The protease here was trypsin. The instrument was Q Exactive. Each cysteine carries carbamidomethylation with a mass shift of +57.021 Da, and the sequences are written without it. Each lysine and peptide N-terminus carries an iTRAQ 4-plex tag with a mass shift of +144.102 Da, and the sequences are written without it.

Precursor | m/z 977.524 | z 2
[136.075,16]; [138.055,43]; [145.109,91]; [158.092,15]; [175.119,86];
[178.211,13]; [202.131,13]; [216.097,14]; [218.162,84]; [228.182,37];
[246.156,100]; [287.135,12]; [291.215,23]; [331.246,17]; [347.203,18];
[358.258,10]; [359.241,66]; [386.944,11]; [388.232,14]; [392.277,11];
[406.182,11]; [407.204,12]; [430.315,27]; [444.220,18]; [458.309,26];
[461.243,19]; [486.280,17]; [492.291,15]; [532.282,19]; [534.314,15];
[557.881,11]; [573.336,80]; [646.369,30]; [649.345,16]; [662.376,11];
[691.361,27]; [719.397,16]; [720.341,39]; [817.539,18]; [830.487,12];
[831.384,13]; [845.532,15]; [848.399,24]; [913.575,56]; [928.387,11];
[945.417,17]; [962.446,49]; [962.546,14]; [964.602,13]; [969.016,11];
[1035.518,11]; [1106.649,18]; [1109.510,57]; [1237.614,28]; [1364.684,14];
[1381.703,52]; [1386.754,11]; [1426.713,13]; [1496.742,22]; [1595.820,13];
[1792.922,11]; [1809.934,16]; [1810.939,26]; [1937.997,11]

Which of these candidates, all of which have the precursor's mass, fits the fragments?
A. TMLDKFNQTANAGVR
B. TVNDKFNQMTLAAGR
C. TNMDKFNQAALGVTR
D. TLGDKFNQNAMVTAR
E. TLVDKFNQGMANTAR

Candidate E: TLVDKFNQGMANTAR.

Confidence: firm, 99%
Ions assigned: y1 (175.119); y3 (347.203); y4 (461.243); y5 (532.282); y7 (720.341); y8 (848.399); y9 (962.446); y10 (1109.510); y11 (1381.703); y11^2 (691.361); y12 (1496.742); y13 (1595.820); b1 (246.156); b2 (359.241); b3 (458.309); b4 (573.336); b5 (845.532); b7 (1106.649); b9^2 (646.369); y1-NH3 (158.092); y4-NH3 (444.220); y8-NH3 (831.384); y9-NH3 (945.417); y11-NH3 (1364.684); a1 (218.162); a2 (331.246); a3 (430.315); a5 (817.539); precursor-NH3^2 (969.016); int NT (216.097); int ANT (287.135); int DK (388.232); int KFN (534.314); int DKFN (649.345); int KFNQ (662.376); cleaved tag (145.109)